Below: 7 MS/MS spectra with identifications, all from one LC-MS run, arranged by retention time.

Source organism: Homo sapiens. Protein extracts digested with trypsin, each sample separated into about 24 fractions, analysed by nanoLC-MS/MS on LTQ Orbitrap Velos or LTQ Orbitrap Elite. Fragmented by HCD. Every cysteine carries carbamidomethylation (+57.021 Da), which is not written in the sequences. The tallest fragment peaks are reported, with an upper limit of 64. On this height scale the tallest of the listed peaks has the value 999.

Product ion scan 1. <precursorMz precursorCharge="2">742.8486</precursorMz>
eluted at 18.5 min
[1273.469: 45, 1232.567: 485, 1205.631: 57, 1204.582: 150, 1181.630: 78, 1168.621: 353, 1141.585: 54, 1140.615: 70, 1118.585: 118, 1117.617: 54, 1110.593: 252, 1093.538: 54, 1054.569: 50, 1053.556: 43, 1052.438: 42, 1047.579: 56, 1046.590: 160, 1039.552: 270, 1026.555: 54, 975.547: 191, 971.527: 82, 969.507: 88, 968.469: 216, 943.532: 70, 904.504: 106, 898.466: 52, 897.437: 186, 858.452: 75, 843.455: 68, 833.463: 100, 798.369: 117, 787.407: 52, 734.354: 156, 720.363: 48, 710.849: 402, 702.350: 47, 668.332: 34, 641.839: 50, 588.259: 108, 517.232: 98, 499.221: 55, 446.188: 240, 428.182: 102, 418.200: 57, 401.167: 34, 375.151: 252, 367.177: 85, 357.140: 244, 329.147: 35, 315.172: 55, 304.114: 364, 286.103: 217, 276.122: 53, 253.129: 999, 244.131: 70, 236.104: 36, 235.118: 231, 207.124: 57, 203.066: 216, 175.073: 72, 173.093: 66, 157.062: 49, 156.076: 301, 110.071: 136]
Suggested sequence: SDTAAAAVRQM[+15.9949]NPH, probability 0.99
PTMs: oxidation on M11 | Error: -0.8 ppm | Protein: Ubiquitin-like modifier-activating enzyme 1 (UBA1, P22314) | Position in protein: 529-542 | Order not shown by the fragments: S1-D2, R9-M11
Labelled peaks:
| m/z | ion |
|---|---|
| 110.071 | imm. H |
| 156.076 | y1 |
| 173.093 | TA internal |
| 175.073 | a2 |
| 203.066 | b2 |
| 235.118 | y2-H2O |
| 244.131 | TAA internal |
| 253.129 | y2 |
| 276.122 | a3 |
| 286.103 | b3-H2O |
| 304.114 | b3 |
| 357.140 | b4-H2O |
| 367.177 | y3 |
| 375.151 | b4 |
| 428.182 | b5-H2O |
| 446.188 | b5 |
| 499.221 | b6-H2O |
| 588.259 | b7 |
| 710.849 | precursor-CH4SO++ |
| 798.369 | y6 |
| 897.437 | y7 |
| 968.469 | y8 |
| 1232.567 | b12 |

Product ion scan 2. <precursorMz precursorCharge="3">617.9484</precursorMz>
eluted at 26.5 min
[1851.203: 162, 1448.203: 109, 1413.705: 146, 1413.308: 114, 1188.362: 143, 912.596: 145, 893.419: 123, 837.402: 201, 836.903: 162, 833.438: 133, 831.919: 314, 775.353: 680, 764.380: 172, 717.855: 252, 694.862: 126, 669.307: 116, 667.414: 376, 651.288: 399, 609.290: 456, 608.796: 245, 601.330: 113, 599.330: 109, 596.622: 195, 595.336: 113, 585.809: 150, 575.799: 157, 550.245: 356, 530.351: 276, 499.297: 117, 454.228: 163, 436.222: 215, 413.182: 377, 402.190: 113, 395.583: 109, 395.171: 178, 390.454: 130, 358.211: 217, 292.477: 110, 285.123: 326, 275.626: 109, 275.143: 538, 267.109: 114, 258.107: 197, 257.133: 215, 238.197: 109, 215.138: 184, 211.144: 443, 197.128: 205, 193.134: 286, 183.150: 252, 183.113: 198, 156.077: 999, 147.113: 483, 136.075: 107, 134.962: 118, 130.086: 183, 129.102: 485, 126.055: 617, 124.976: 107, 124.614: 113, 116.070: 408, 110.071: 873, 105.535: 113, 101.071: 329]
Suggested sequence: [+42.0106]-M[+15.9949]IDERQQELTHQEH, probability 0.99
PTMs: acetylation on the N-terminus and oxidation on M1 | Error: +0.9 ppm | Protein: Vinculin (VCL, P18206) | Position in protein: 174-187 | Order not shown by the fragments: E4-Q7
Labelled peaks:
| m/z | ion |
|---|---|
| 101.071 | imm. Q |
| 110.071 | imm. H |
| 156.077 | y1 |
| 267.109 | y2-H2O |
| 275.143 | a2 |
| 275.626 | y4++ |
| 285.123 | y2 |
| 395.171 | y3-H2O |
| 413.182 | y3 |
| 550.245 | y4 |
| 596.622 | precursor-CH4SO+++ |
| 651.288 | y5 |
| 717.855 | y11++ |
| 764.380 | y6 |
| 775.353 | y12++ |
| 831.919 | y13++ |
| 893.419 | y7 |

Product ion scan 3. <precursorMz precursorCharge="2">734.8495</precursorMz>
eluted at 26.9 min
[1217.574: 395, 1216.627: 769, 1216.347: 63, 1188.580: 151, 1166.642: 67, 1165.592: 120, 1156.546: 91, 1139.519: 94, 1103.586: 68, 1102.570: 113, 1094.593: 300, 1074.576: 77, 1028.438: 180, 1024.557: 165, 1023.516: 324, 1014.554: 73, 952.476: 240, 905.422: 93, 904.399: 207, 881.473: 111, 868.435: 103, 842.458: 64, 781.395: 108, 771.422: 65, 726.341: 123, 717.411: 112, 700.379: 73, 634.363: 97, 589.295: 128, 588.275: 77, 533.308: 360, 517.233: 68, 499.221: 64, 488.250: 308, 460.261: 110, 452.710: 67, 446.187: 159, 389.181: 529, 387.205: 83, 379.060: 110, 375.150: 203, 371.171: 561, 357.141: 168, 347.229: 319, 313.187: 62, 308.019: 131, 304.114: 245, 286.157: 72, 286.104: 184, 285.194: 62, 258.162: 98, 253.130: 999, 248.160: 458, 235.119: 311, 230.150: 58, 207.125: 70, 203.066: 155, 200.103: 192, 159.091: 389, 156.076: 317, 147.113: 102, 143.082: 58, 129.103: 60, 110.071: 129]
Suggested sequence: SDTAAAAVRQMNPH, probability 0.99
PTMs: none | Error: -3.0 ppm | Protein: Ubiquitin-like modifier-activating enzyme 1 (UBA1, P22314) | Position in protein: 529-542 | Order not shown by the fragments: S1-D2, A7-N12
Labelled peaks:
| m/z | ion |
|---|---|
| 110.071 | imm. H |
| 156.076 | y1 |
| 203.066 | b2 |
| 235.119 | y2-H2O |
| 253.130 | y2 |
| 286.104 | b3-H2O |
| 304.114 | b3 |
| 313.187 | AAAV internal |
| 357.141 | b4-H2O |
| 375.150 | b4 |
| 446.187 | b5 |
| 726.341 | precursor-NH3++ |
| 952.476 | y8 |
| 1023.516 | y9 |
| 1165.592 | y11 |

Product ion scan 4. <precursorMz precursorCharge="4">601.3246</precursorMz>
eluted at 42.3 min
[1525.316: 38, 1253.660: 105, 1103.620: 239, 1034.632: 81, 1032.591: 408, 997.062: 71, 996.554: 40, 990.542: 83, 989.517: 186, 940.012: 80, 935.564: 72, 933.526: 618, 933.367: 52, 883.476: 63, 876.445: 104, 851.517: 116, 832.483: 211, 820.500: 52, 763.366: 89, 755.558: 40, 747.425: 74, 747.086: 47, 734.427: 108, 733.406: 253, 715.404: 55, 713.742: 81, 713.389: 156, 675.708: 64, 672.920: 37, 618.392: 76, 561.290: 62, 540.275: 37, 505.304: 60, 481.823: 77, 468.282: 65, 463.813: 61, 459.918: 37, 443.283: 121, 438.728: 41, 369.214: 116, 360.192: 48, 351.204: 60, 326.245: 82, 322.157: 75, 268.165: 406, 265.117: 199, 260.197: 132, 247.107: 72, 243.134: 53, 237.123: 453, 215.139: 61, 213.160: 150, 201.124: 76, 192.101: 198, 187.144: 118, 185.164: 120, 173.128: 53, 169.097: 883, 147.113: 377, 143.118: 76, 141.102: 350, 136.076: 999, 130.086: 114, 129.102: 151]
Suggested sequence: [+42.0106]-SRMTVINTEKPAVTVDIGSTIK, probability 0.85 or SRMTVINTEK[+42.0106]PAVTVDIGSTIK, probability 0.05
Same sequence; the site is what is uncertain.
PTMs: acetylation on the N-terminus | Error: -8.1 ppm | Protein: ADAMTS-like protein 1 (ADAMTSL1, Q8N6G6) | Position in protein: 1276-1297 | Order not shown by the fragments: S1-P11, G18-T20
Labelled peaks (top candidate):
| m/z | ion |
|---|---|
| 129.102 | y1-H2O |
| 130.086 | y1-NH3 |
| 147.113 | y1 |
| 260.197 | y2 |
| 268.165 | PAV internal |
| 369.214 | PAVT internal |
| 468.282 | PAVTV internal |
| 505.304 | y5 |
| 618.392 | y6 |
| 715.404 | y7-H2O |
| 733.406 | y7 |
| 832.483 | y8 |
| 933.526 | y9 |
| 1032.591 | y10 |
| 1103.620 | y11 |

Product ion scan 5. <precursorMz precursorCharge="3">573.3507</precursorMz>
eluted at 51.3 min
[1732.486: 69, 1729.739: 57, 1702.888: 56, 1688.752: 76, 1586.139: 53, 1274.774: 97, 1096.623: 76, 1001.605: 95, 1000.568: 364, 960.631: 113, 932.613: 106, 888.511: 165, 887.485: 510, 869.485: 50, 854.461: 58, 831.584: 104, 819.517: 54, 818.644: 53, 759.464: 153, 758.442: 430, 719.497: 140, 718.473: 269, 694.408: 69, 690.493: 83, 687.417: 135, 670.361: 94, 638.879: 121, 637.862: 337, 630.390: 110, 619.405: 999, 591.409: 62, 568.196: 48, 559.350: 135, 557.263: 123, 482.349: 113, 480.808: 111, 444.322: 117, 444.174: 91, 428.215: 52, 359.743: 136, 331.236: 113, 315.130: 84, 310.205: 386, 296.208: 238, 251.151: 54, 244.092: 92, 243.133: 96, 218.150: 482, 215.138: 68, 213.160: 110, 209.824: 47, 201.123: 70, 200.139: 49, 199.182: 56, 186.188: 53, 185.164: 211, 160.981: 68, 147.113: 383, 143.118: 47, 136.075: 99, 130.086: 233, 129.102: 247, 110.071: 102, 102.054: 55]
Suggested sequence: VLRIHVLEAQDLIAK, probability 0.99
PTMs: none | Error: +3.0 ppm | Protein: Extended synaptotagmin-1 (ESYT1, Q9BSJ8) | Position in protein: 648-662 | Order not shown by the fragments: V1-L2, R3-I4
Labelled peaks:
| m/z | ion |
|---|---|
| 102.054 | imm. E |
| 110.071 | imm. H |
| 129.102 | y1-H2O |
| 130.086 | y1-NH3 |
| 147.113 | y1 |
| 185.164 | a2 |
| 200.139 | y2-H2O |
| 201.123 | y2-NH3 |
| 213.160 | b2 |
| 215.138 | LE-CO internal |
| 218.150 | y2 |
| 243.133 | LE internal |
| 244.092 | QD internal |
| 251.151 | IH internal |
| 310.205 | b5++ |
| 315.130 | AQD internal |
| 331.236 | y3 |
| 359.743 | b6++ |
| 428.215 | AQDL internal |
| 444.174 | EAQD internal |
| 444.322 | y4 |
| 480.808 | b8++ |
| 482.349 | b4 |
| 559.350 | y5 |
| 591.409 | a5 |
| 619.405 | b5 |
| 637.862 | b11++ |
| 687.417 | y6 |
| 694.408 | b12++ |
| 718.473 | b6 |
| 758.442 | y7 |
| 869.485 | y8-H2O |
| 887.485 | y8 |
| 1000.568 | y9 |

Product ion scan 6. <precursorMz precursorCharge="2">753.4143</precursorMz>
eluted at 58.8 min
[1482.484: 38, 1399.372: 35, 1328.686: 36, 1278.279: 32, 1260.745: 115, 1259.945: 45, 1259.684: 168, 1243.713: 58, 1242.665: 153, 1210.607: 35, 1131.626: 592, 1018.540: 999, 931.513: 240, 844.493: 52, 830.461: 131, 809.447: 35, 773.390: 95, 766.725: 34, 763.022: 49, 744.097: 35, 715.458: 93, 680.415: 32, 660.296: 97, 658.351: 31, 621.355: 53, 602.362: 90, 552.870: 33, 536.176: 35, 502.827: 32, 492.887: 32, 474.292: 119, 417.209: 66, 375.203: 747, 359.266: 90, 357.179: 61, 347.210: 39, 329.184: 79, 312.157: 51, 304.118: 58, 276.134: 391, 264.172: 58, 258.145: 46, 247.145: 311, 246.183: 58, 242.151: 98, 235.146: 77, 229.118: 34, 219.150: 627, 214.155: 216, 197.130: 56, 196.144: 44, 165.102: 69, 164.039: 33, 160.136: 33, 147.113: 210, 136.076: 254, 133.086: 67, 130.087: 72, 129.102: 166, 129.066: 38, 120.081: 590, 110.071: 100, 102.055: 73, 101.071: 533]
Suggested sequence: VFQISTDLQDLVK, probability 0.99
PTMs: none | Error: +0.2 ppm | Protein: EMILIN-2 (EMILIN2, Q9BXX0) | Position in protein: 769-781 | Order not shown by the fragments: V1-F2, D7-Q9
Labelled peaks:
| m/z | ion |
|---|---|
| 101.071 | imm. Q |
| 120.081 | imm. F |
| 129.102 | y1-H2O |
| 130.087 | y1-NH3 |
| 147.113 | y1 |
| 214.155 | QI-CO internal |
| 219.150 | a2 |
| 229.118 | DL internal |
| 242.151 | QI internal |
| 246.183 | y2 |
| 247.145 | b2 |
| 276.134 | FQ internal |
| 329.184 | QIS internal |
| 347.210 | a3 |
| 357.179 | DLQ internal |
| 359.266 | y3 |
| 375.203 | b3 |
| 474.292 | y4 |
| 658.351 | b6-H2O |
| 773.390 | b7-H2O |
| 830.461 | y7 |
| 931.513 | y8 |
| 1018.540 | y9 |
| 1131.626 | y10 |
| 1242.665 | y11-NH3 |
| 1259.684 | y11 |

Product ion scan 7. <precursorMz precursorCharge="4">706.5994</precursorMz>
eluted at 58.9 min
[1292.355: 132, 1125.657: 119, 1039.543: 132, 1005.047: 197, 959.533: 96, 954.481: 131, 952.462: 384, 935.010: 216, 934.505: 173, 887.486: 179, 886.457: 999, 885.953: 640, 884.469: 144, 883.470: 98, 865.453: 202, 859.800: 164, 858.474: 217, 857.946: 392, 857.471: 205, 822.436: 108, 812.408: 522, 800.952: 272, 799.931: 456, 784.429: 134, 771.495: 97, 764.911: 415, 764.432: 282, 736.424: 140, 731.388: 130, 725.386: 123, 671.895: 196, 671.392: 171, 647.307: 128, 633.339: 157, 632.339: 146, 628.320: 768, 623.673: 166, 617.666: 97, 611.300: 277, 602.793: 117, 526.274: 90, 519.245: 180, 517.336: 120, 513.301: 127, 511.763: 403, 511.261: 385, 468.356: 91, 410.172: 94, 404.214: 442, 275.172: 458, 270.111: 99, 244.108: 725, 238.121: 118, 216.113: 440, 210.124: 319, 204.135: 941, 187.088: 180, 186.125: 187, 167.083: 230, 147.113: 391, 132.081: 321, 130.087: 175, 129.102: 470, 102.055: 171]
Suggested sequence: [+43.0058]-WLRDPSASPGDAGEQAIRQILDEAGK, probability 0.90
PTMs: carbamylation on the N-terminus | Error: -9.3 ppm | Protein: Vinculin (VCL, P18206) | Position in protein: 283-308 | Order not shown by the fragments: L2-P9, G10-D11, A12-L21
Labelled peaks:
| m/z | ion |
|---|---|
| 102.055 | imm. E |
| 129.102 | y1-H2O |
| 130.087 | y1-NH3 |
| 147.113 | y1 |
| 186.125 | y2-H2O |
| 204.135 | y2 |
| 270.111 | PGD internal |
| 275.172 | y3 |
| 404.214 | y4 |
| 519.245 | y5 |
| 799.931 | y15++ |
| 865.453 | y25+++ |
| 885.953 | y17++ |
| 886.457 | y17++ M+1 |